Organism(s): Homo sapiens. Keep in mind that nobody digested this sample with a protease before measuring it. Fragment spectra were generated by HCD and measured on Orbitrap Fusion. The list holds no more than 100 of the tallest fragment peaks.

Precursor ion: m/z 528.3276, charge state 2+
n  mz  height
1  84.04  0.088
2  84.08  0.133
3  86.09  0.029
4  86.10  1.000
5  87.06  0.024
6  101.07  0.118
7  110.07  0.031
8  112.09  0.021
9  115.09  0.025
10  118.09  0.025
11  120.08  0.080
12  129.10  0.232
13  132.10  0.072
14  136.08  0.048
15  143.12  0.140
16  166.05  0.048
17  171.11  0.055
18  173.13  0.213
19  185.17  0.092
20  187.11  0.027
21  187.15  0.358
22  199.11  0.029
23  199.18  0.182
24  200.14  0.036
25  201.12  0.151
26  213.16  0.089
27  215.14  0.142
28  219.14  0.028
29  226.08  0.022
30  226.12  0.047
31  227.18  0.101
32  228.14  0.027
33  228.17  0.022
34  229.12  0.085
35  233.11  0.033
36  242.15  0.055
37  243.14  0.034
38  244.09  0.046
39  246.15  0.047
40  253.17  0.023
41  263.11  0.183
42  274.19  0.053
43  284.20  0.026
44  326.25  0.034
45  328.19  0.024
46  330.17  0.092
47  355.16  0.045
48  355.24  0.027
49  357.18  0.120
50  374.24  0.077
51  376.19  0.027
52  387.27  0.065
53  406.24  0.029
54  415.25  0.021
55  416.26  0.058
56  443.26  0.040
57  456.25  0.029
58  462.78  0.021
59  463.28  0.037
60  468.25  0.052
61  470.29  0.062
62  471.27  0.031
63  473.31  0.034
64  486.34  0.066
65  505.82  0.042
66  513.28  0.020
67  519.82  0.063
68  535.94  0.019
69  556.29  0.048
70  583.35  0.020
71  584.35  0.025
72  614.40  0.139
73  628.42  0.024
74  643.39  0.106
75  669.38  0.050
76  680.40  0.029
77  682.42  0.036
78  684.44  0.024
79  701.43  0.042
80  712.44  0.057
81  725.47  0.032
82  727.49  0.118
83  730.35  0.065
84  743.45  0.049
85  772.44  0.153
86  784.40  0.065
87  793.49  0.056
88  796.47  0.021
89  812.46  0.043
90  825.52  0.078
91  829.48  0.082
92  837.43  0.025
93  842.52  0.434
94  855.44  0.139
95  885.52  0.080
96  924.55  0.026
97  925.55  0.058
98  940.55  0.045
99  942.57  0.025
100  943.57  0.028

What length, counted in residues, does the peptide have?
Length: 9 residues.

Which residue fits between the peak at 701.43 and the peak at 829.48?
It works out to 128.05, which fits glutamine (Q) (residue mass 128.06).

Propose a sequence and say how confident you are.
ILQDLVKNL, probability 99%

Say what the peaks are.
{"imm. Q-NH3": 84.04, "imm. K-NH3": 84.08, "imm. L/I": 86.10, "imm. N": 87.06, "imm. Q": 101.07, "y1": 132.10, "a2": 199.18, "b2": 227.18, "y2-H2O": 228.14, "y2-NH3": 229.12, "y2": 246.15, "int. DLV": 328.19, "b3": 355.24, "int. LQD": 357.18, "y3": 374.24, "y7-H2O++": 406.24, "y7++": 415.25, "int. QDLV": 456.25, "y8-NH3++": 463.28, "y4": 473.31, "p-NH3++": 519.82, "b5": 583.35, "b6": 682.42, "y6": 701.43, "b7-NH3": 793.49, "y7-NH3": 812.46, "y7": 829.48, "b8": 924.55, "y8-NH3": 925.55, "y8": 942.57, "y8 M+1": 943.57}
Probably co-isolated: TLDLQVIRV (2+, m/z 528.83): y1 118.09, b2 215.14, y2 274.19, b3 330.17, y3 387.27, y4 486.34, y5 614.40, y6 727.49, y7 842.52